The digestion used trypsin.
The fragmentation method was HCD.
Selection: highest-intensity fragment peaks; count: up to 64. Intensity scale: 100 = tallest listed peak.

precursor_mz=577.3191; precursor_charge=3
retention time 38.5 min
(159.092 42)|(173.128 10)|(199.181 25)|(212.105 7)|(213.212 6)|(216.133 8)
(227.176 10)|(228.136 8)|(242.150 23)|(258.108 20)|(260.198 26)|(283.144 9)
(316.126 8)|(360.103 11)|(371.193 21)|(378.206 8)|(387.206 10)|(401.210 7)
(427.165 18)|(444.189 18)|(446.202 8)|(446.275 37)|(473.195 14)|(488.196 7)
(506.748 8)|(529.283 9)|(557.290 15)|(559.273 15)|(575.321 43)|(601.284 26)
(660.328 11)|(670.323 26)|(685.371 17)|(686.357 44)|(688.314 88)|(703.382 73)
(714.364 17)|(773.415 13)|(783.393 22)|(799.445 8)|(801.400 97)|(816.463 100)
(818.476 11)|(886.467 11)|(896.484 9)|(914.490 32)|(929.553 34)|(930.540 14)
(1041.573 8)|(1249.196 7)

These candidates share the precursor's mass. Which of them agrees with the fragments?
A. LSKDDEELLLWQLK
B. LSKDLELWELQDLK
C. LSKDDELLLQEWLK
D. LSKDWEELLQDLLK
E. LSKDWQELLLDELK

Candidate C: LSKDDELLLQEWLK. Series b and y, matched ions: 3 for A, 2 for B, 11 for C, 1 for D and 2 for E.

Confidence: 99%
Assigned peaks:
260.198,y2
446.275,y3
575.321,y4
703.382,y5
816.463,y6
929.553,y7
559.273,b5
688.314,b6
801.400,b7
401.210,b7++
914.490,b8
685.371,y5-H2O
686.357,y5-NH3
799.445,y6-NH3
783.393,b7-H2O
896.484,b8-H2O
173.128,a2
199.181,int LL-CO
216.133,int SK
227.176,int LL
242.150,int LQ
258.108,int QE
360.103,int DDE
371.193,int LQE
444.189,int QEW
159.092,immonium W